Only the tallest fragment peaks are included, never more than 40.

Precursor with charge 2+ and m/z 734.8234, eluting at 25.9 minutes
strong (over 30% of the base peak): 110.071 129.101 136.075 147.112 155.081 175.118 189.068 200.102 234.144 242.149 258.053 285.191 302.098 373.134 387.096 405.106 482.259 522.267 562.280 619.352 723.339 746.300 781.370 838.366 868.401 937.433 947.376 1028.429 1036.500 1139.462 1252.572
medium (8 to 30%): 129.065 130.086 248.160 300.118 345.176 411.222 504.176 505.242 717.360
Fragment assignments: {"175.118": "y1 +R", "522.267": "y4 +PYS", "723.339": "y6 +SN", "838.366": "y7 +D", "937.433": "y8 +V", "1036.500": "y9 +V", "1252.572": "y11 +SE", "746.300": "b7", "947.376": "b9 +SN", "505.242": "y4-NH3", "189.068": "a2", "136.075": "Y immonium"}
Leading candidate: M[Oxidation]S[Dehydrated]SEVVDSNPYSR (prob. 80%); else another sequence or form (prob. 20%)
Measured neutral mass: 1467.632 Da

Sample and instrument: The analysed material came from Homo sapiens. The study asks which human proteins physically associate with Amuc_2172, a GCN5-related acetyltransferase from Akkermansia muciniphila that acts as a histone lactylation transferase. HEK293T cells expressing Flag-tagged Amuc_2172 or a control vector were subjected to anti-Flag immunoprecipitation, and the co-purified proteins were identified by LC-MS/MS. Conditions of this sample: strain: HEK293T; material: cells; genotype: control vector; treatment: control (empty vector); extract: anti-Flag immunoprecipitation. Proteolytic enzyme: trypsin. The spectra come from Orbitrap Fusion Lumos, and fragmentation was by HCD.